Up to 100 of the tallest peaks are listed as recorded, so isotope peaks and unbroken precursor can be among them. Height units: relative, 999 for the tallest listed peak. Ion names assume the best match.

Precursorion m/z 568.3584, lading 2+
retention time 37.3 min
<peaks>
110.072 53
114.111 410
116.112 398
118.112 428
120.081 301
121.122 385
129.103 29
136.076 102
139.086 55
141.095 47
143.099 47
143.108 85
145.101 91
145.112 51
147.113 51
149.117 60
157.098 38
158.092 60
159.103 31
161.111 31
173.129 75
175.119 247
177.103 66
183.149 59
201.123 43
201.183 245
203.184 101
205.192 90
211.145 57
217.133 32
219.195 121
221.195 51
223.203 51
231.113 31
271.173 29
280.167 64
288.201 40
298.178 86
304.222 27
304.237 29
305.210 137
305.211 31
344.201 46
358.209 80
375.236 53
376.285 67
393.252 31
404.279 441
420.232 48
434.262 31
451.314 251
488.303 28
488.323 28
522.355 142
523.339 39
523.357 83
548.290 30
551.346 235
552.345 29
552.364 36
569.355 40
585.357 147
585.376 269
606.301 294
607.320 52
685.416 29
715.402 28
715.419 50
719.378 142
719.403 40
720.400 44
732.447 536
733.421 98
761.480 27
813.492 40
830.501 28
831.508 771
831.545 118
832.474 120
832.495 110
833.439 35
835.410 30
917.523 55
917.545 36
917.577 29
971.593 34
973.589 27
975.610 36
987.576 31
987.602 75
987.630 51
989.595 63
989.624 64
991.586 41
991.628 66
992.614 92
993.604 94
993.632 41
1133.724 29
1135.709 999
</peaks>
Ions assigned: {"114.111": "reporter", "116.112": "reporter", "118.112": "reporter", "121.122": "reporter", "158.092": "y1-NH3", "175.119": "y1", "271.173": "y2-NH3", "280.167": "PLS-H2O internal", "288.201": "y2", "298.178": "PLS internal", "305.211": "cleaved tag", "358.209": "y3-NH3", "375.236": "y3", "376.285": "a1", "404.279": "b1", "488.323": "y4", "551.346": "b2", "552.345": "b2 13C", "585.376": "y5", "715.419": "y6-NH3", "732.447": "y6", "761.480": "b4", "830.501": "b5-H2O", "1135.709": "prec"}
Top hit: (itraq8)-VFPLSLR
P(correct): 99%
Next best: nothing close
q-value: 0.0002
Observed mass: 1134.702 Da
Order taken from the database: none

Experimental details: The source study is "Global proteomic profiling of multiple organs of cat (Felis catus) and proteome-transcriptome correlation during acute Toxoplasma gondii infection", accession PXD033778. The specimen is from Felis catus. The sample: time: 7 days post-infection. Digestion was done with trypsin. The instrument in this experiment was TripleTOF 5600.